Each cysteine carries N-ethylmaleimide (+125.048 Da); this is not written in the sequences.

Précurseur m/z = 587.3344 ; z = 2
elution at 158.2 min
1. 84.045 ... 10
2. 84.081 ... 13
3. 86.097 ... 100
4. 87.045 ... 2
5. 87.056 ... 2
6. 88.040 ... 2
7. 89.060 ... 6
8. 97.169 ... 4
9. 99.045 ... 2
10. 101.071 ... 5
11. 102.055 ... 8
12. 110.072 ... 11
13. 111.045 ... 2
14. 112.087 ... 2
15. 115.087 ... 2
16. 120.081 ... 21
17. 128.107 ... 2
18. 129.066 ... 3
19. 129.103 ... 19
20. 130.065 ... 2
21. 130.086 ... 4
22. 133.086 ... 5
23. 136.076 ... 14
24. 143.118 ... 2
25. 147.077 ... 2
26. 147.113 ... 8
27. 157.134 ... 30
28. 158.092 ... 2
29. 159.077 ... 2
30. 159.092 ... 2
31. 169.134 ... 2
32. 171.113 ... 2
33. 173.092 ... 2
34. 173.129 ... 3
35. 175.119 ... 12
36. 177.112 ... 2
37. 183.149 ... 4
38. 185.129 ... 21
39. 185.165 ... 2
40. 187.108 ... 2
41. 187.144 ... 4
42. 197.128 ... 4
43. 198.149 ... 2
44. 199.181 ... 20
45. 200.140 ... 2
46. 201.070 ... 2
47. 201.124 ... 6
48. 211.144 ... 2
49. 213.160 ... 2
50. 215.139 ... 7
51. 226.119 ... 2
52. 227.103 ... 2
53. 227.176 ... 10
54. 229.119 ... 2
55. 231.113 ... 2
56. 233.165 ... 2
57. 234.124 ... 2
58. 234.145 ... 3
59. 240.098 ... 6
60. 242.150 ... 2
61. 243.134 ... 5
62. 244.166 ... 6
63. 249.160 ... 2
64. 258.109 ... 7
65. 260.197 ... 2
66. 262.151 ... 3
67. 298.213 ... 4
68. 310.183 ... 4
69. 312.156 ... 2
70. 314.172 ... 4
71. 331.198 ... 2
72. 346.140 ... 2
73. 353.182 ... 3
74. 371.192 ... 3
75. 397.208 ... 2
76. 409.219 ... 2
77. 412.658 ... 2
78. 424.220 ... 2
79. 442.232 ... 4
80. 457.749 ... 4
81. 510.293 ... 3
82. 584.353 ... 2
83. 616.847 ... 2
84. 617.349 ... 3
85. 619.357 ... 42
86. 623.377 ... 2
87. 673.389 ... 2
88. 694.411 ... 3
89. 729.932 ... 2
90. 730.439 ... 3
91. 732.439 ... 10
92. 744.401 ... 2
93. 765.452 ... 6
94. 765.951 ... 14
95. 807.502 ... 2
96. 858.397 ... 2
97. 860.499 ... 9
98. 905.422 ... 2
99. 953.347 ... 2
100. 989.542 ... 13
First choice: AIEQLPLFSR, probability 0.99
Chemical formula: C54H88N14O15; Precursor error: -0.9 ppm; Matched intensity: 57%; Backbone bonds with an ion: 7 of 9; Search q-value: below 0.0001; Protein's organism: Drosophila melanogaster
Interpreted peaks:
84.045	E-H2O immonium
86.097	L/I immonium
101.071	Q immonium
102.055	E immonium
112.087	R-NH3 immonium
120.081	F immonium
157.134	a2+
158.092	y1-NH3+
175.119	y1+
183.149	int LP-CO
185.129	b2+
211.144	int LP
215.139	int IE-CO
240.098	int EQ-H2O
242.150	int QL
243.134	int IE
258.109	int EQ
262.151	y2+
310.183	y5++
314.172	b3+
353.182	int IEQ-H2O
371.192	int IEQ
409.219	y3+
424.220	b4-H2O+
442.232	b4+
619.357	y5+
732.439	y6+
765.452	b7+
860.499	y7+
989.542	y8+

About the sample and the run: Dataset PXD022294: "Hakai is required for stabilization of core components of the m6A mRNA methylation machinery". This one is from Drosophila melanogaster. The proteins underwent trypsin digestion. Instrument used: Q Exactive Plus. Fragmentation used: HCD.